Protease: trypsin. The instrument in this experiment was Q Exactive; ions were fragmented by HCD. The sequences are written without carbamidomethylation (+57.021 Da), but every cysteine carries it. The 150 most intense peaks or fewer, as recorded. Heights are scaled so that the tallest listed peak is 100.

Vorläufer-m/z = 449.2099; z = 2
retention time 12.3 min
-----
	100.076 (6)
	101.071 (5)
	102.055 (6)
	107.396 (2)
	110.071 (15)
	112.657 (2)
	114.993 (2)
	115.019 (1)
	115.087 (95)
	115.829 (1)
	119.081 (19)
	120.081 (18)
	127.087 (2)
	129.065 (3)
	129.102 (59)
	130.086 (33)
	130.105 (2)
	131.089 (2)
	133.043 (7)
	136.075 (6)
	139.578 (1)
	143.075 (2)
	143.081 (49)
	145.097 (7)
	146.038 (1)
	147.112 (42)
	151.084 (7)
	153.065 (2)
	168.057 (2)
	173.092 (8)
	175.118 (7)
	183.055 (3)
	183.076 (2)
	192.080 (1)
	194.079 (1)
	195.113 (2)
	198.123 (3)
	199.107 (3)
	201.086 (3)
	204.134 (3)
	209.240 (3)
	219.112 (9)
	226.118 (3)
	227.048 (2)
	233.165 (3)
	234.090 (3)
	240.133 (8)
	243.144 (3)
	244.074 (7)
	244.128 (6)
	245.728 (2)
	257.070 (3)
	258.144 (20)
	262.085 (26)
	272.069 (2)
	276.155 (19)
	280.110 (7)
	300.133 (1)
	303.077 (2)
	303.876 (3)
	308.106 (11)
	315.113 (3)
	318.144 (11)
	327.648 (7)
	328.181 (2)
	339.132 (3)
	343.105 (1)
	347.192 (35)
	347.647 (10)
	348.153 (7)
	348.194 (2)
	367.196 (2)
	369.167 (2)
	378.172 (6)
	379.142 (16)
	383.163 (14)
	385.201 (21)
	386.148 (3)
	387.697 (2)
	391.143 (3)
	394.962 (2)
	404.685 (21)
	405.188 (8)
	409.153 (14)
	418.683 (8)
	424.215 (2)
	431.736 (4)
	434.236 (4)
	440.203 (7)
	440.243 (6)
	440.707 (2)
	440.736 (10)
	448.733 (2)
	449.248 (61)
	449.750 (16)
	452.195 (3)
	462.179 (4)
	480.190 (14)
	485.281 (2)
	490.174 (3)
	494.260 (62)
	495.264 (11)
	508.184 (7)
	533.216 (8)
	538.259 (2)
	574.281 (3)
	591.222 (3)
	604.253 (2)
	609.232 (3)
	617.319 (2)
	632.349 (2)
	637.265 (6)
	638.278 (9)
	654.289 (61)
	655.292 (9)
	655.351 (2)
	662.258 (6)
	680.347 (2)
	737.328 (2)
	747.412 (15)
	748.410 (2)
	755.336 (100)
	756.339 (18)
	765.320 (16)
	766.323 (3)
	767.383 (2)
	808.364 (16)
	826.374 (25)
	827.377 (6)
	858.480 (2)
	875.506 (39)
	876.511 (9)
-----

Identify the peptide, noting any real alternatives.
AATCFAEK - 0.99

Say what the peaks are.
imm. E (102.06) | a2 (115.09) | imm. F (120.08) | y1-H2O (129.10) | y1-NH3 (130.09) | y1-H2O+i (130.11) | y1-NH3+i (131.09) | imm. C(cam) (133.04) | b2 (143.08) | internal AT-CO (145.10) | y1 (147.11) | internal AT (173.09) | internal AE-H2O (183.08) | internal AE (201.09) | internal FA (219.11) | b3-H2O (226.12) | internal TC-CO (234.09) | internal TC-H2O (244.07) | b3 (244.13) | y2-H2O (258.14) | internal TC (262.09) | y2 (276.16) | internal CF-CO (280.11) | internal CF (308.11) | y5²⁺ (327.65) | y3 (347.19) | internal FAE (348.15) | y3+i (348.19) | y6-H2O²⁺ (369.17) | y6²⁺ (378.17) | internal CFA (379.14) | b4-H2O (386.15) | internal TCF-H2O (391.14) | y7-H2O²⁺ (404.69) | y7-H2O²⁺+i (405.19) | internal TCF (409.15) | parent-H2O²⁺ (440.20) | parent-H2O²⁺+i (440.71) | internal ATCF (480.19) | y4 (494.26) | y4+i (495.26) | internal CFAE (508.18) | b5-H2O (533.22) | b6-H2O (604.25) | y5-NH3 (637.27) | y5 (654.29) | y5+i (655.29) | y6-H2O (737.33) | y6 (755.34) | y6+i (756.34) | y7-H2O (808.36) | y7 (826.37) | y7+i (827.38)

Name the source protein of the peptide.
Starch-binding domain-containing protein 1 (STBD1, O95210), residues 165 to 172.

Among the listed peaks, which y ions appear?
y1, y2, y3, y4, y5, y6 and y7.

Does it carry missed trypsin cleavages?
Missed sites: 0.